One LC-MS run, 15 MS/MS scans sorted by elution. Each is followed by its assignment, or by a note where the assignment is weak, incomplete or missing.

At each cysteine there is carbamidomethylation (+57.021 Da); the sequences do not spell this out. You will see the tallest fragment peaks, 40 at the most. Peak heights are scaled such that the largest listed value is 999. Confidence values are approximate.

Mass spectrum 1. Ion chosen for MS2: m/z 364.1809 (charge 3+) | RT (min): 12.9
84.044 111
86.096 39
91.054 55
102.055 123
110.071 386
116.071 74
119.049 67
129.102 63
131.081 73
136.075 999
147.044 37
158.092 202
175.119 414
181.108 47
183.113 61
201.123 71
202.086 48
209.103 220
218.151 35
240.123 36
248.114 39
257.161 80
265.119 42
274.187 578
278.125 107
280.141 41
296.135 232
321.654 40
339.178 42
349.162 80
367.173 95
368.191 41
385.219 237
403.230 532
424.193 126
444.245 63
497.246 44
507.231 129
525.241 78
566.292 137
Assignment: unassigned

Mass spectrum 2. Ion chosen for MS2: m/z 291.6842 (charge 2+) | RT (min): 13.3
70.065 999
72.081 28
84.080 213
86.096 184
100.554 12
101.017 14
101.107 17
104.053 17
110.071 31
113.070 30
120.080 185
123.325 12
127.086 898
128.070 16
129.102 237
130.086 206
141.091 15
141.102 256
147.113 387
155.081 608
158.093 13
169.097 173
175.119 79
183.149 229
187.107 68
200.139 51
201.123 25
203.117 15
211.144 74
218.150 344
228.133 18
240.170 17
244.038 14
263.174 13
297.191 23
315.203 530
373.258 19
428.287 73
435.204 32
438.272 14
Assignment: unknown

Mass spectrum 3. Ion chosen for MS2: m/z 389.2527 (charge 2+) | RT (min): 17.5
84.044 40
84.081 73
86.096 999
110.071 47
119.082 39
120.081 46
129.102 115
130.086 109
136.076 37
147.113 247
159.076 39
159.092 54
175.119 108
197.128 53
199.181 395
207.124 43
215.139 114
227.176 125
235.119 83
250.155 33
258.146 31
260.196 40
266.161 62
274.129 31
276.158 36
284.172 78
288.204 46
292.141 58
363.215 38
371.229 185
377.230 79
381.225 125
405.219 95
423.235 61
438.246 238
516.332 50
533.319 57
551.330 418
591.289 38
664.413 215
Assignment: ILLGPHK
Confidence: 98%
Marked peaks:
- 84.081: K-NH3 immonium
- 86.096: L/I immonium
- 110.071: H immonium
- 129.102: y(1)-H2O
- 130.086: y(1)-NH3
- 147.113: y(1)
- 199.181: a(2)
- 207.124: PH-CO internal
- 227.176: b(2)
- 235.119: PH internal
- 266.161: y(2)-H2O
- 284.172: y(2)
- 292.141: GPH internal
- 363.215: y(3)-H2O
- 381.225: y(3)
- 438.246: y(4)
- 551.330: y(5)
- 664.413: y(6)

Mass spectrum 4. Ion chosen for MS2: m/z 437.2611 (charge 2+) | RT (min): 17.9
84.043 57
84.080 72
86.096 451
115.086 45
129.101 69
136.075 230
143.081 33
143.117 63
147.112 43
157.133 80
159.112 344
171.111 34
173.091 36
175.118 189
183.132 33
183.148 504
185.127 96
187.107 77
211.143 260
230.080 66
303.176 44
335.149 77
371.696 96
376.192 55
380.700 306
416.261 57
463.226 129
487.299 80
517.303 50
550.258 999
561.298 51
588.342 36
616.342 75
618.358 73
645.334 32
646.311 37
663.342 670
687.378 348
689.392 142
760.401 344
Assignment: LAATTAAVR
Confidence: 90%
Marked peaks:
- 86.096: L/I immonium
- 157.133: a(2)
- 175.118: y(1)
- 185.127: b(2)
- 416.261: y(4)
- 517.303: y(5)
- 618.358: y(6)
- 689.392: y(7)
Probably co-isolated: LPLSSSGGR [z=2] - b(2) 211.143, y(4) 376.192, y(5) 463.226, y(6) 550.258, y(7) 663.342

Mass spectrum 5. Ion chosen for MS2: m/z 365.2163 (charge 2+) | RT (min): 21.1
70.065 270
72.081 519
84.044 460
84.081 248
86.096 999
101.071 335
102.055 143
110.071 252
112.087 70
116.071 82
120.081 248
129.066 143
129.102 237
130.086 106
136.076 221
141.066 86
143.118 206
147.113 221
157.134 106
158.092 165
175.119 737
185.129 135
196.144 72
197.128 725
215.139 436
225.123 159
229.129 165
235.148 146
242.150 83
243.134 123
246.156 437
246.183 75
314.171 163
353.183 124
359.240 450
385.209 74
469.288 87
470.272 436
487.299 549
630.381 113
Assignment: ELAAAVR
Confidence: 30%
Also possible: ELAAGLR (10%)
Marked peaks (first sequence):
- 72.081: V immonium
- 84.044: E-H2O immonium
- 86.096: L/I immonium
- 102.055: a(1)
- 112.087: R-NH3 immonium
- 157.134: LA-CO internal
- 158.092: y(1)-NH3
- 175.119: y(1)
- 185.129: LA internal
- 215.139: a(2)
- 225.123: b(2)-H2O
- 242.150: AAV internal
- 243.134: b(2)
- 314.171: b(3)
- 385.209: b(4)
- 470.272: y(5)-NH3
- 487.299: y(5)

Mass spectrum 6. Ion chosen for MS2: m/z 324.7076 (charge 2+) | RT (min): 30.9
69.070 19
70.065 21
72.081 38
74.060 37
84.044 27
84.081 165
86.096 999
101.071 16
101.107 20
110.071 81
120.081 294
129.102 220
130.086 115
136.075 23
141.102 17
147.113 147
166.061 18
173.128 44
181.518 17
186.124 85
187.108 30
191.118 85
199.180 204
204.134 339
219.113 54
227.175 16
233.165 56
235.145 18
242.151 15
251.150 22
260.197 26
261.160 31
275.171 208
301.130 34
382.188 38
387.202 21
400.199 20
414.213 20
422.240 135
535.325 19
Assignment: unknown

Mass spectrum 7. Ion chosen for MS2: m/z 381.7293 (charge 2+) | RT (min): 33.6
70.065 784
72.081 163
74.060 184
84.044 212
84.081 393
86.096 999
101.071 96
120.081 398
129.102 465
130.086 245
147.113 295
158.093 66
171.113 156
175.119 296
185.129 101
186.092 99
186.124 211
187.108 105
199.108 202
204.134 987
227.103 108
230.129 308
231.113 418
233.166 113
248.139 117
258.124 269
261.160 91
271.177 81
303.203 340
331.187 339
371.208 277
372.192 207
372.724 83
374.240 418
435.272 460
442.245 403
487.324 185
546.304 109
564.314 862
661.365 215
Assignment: QFLAVGK
Confidence: 95%
Marked peaks:
- 72.081: V immonium
- 84.044: Q-NH3 immonium
- 84.081: K-NH3 immonium
- 86.096: L/I immonium
- 101.071: a(1)
- 120.081: F immonium
- 129.102: y(1)-H2O
- 130.086: y(1)-NH3
- 147.113: y(1)
- 171.113: AV internal
- 185.129: LA internal
- 186.124: y(2)-H2O
- 187.108: y(2)-NH3
- 204.134: y(2)
- 233.166: FL-CO internal
- 248.139: a(2)
- 258.124: b(2)-H2O
- 261.160: FL internal
- 303.203: y(3)
- 371.208: b(3)-H2O
- 372.192: b(3)-NH3
- 372.724: precursor-H2O²⁺
- 374.240: y(4)
- 442.245: b(4)-H2O
- 487.324: y(5)

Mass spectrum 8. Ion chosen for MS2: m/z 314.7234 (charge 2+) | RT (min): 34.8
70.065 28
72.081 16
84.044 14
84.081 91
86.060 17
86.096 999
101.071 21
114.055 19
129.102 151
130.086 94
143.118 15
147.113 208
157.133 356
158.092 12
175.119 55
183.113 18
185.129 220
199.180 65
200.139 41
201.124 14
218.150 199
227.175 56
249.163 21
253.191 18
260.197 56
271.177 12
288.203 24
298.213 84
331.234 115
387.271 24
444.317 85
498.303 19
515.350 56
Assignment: unknown

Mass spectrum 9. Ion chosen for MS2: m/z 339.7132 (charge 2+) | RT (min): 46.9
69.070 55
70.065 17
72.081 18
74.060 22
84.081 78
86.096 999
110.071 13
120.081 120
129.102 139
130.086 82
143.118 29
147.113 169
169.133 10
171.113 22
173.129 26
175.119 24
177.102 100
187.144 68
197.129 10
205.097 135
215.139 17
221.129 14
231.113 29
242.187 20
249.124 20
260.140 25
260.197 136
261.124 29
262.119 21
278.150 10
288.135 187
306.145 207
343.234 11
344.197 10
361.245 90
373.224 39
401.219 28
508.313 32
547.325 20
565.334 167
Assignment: unidentified

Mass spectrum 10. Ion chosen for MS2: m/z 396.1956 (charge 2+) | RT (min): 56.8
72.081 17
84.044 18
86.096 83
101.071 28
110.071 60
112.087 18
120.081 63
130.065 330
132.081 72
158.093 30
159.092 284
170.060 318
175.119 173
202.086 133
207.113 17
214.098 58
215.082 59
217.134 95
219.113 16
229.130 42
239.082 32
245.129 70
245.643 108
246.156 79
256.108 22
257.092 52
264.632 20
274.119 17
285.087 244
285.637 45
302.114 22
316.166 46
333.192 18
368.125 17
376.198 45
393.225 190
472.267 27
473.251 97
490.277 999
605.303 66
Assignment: WNASSAR
Confidence: 70%
Marked peaks:
- 112.087: R-NH3 immonium
- 158.093: y(1)-NH3
- 159.092: W immonium
- 175.119: y(1)
- 229.130: y(2)-NH3
- 246.156: y(2)
- 316.166: y(3)-NH3
- 333.192: y(3)
- 473.251: y(5)-H2O
- 605.303: y(6)

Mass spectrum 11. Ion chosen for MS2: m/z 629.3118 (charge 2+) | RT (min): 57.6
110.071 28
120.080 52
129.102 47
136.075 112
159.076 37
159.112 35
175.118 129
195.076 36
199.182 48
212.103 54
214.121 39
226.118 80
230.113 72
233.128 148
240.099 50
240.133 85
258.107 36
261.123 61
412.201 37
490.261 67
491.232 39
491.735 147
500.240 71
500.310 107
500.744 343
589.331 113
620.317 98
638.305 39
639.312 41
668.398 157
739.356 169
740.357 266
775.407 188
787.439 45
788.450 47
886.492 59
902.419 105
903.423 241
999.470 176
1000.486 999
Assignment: ASVPYTCGVFR isolated at M+1
Confidence: 90%
Marked peaks:
- 120.080: F immonium
- 136.075: Y immonium
- 159.076: b(2)
- 175.118: y(1)
- 240.133: b(3)-H2O
- 491.232: y(8)-H2O²⁺
- 491.735: y(8)-H2O²⁺ 13C
- 500.240: y(8)²⁺
- 500.744: y(8)²⁺ 13C
- 638.305: y(5)
- 639.312: y(5) 13C
- 739.356: y(6)
- 740.357: y(6) 13C
- 902.419: y(7)
- 903.423: y(7) 13C
- 999.470: y(8)

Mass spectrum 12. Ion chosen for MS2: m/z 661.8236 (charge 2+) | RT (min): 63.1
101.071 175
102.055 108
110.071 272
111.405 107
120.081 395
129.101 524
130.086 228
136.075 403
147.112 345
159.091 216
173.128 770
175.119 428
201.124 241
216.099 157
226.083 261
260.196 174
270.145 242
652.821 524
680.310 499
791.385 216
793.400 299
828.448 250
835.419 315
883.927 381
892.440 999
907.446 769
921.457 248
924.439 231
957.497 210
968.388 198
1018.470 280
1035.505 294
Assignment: SSLQNICMELK
Confidence: 95%
Marked peaks:
- 101.071: Q immonium
- 102.055: E immonium
- 129.101: y(1)-H2O
- 130.086: y(1)-NH3
- 147.112: y(1)
- 260.196: y(2)
- 270.145: b(3)-H2O
- 652.821: precursor-H2O²⁺
- 680.310: y(5)
- 793.400: y(6)
- 907.446: y(7)
- 1018.470: y(8)-NH3
- 1035.505: y(8)

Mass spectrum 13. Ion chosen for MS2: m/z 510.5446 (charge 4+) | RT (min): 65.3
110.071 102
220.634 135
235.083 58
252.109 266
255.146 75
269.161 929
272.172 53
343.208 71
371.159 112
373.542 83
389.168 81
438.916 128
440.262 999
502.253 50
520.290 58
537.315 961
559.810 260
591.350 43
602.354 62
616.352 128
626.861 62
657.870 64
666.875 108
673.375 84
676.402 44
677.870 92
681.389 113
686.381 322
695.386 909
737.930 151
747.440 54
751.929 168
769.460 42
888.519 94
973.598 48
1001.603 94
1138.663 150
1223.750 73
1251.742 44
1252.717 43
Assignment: no reliable match

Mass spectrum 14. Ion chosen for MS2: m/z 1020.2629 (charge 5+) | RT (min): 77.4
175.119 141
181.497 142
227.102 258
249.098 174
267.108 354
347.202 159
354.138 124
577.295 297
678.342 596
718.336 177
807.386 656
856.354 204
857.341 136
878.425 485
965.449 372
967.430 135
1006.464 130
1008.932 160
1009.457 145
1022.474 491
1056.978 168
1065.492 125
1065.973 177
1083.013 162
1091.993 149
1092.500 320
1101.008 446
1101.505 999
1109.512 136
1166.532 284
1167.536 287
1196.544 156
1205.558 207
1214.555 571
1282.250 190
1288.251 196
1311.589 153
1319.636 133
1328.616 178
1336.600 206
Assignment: unknown

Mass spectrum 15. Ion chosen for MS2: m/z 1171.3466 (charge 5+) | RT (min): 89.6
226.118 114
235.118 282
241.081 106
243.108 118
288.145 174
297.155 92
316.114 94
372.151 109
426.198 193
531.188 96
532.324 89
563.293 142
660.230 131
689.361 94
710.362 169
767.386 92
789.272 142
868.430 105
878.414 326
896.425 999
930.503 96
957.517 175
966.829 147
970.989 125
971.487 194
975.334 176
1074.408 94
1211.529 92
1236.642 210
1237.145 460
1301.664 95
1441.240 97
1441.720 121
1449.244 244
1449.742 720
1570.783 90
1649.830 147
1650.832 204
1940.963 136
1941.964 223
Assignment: unknown

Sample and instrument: The material is from Toxoplasma gondii ME49. Sample conditions: strain: ME49; extract: in-gel tryptic digest. Enzyme: trypsin. Instrument | Orbitrap Eclipse.